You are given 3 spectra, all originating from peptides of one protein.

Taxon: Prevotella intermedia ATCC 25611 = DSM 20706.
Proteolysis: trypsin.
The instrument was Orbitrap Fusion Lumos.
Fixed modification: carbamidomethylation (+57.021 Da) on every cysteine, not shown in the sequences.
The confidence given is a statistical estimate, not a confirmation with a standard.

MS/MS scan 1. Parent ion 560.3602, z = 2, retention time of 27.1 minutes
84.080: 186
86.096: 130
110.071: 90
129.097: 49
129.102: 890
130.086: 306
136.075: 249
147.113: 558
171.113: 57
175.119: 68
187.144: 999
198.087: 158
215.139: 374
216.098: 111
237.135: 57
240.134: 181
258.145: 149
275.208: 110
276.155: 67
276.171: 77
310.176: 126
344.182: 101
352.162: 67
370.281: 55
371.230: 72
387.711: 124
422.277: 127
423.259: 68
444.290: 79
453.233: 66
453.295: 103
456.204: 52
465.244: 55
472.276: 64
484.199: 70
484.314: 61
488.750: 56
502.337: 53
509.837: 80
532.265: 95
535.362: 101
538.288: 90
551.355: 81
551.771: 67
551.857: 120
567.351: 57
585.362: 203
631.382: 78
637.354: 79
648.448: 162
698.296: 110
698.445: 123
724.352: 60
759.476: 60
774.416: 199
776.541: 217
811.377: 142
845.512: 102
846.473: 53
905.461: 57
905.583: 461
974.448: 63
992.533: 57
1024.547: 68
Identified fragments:
147.113  y1
275.208  y2
422.277  y3
535.362  y4
648.448  y5
776.541  y6
905.583  y7
453.295  y7 2+
509.837  y8 2+
215.139  b2
344.182  b3
472.276  b4
585.362  b5
698.445  b6
845.512  b7
423.259  b7 2+
129.102  y1-H2O
130.086  y1-NH3
444.290  y7-H2O 2+
567.351  b5-H2O
187.144  a2
551.355  precursor-H2O 2+
240.134  EK-H2O internal
258.145  EK internal
276.171  FK internal
371.230  LEK internal
484.314  LEKI internal
502.337  KIIF internal
84.080  K-NH3 immonium
86.096  L/I immonium
Peptide: TLEKIIFKK
Posterior probability: 99%
Also possible: none close
Probably co-isolated: GSAMHVDLYK (2+), giving b3 216.098, y2 310.176, b5 484.199, y4 538.288, y5 637.354, b7 698.296, y6 774.416, b8 811.377, y7 905.461, b9 974.448

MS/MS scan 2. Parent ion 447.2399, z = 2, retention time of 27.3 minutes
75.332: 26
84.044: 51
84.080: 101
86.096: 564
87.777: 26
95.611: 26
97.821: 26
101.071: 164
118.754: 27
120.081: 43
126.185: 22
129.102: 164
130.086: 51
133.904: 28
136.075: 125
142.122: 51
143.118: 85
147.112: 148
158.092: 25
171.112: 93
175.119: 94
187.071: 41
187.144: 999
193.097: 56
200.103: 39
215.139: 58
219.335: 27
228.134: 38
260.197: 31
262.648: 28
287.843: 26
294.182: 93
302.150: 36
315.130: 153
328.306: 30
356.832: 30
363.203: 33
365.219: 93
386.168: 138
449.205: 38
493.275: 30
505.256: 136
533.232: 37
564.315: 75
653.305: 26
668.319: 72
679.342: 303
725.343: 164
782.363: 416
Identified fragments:
147.112  y1
294.182  y2
365.219  y3
493.275  y4
564.315  y5
679.342  y6
215.139  b2
129.102  y1-H2O
130.086  y1-NH3
187.144  a2
187.071  DA internal
200.103  AQ internal
315.130  DAQ internal
386.168  DAQA internal
84.044  Q-NH3 immonium
84.080  K-NH3 immonium
86.096  L/I immonium
101.071  Q immonium
120.081  F immonium
Peptide: TIDAQAFK
Posterior probability: 99%
Also possible: none close
Probably co-isolated: LGGYGCLR (2+), giving b2 171.112, y1 175.119, b3 228.134, y4 505.256, y5 668.319, y6 725.343, y7 782.363

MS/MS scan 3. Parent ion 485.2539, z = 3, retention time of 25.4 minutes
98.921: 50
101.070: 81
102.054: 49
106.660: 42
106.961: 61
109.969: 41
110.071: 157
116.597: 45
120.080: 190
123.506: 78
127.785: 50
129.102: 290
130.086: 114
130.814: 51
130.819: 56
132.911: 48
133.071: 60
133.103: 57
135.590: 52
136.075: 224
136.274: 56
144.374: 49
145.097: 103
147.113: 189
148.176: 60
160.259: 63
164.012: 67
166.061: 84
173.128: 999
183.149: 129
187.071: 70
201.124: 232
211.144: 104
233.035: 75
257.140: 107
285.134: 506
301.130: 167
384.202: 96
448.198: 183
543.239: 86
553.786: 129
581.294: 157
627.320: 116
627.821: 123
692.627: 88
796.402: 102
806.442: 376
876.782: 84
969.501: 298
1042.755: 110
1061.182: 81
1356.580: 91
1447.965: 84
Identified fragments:
147.113  y1
581.294  y5
806.442  y7
969.501  y8
553.786  y9 2+
627.320  y10 2+
201.124  b2
129.102  y1-H2O
130.086  y1-NH3
173.128  a2
257.140  FH-CO internal
285.134  FH internal
301.130  HY internal
384.202  VFH internal
448.198  FHY internal
102.054  E immonium
110.071  H immonium
120.080  F immonium
136.075  Y immonium
627.821  y10 2+ M+1
Peptide: TVFHYPKAAYEK
Posterior probability: 99%
Also possible: none close

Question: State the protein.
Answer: Uncharacterized protein (CUB97_08005, A0A2D3M5J7).

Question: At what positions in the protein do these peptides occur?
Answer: TLEKIIFKK (167-175), TIDAQAFK (202-209), TVFHYPKAAYEK (335-346).

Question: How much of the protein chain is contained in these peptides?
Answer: Coverage = 29/651 residues = 4%.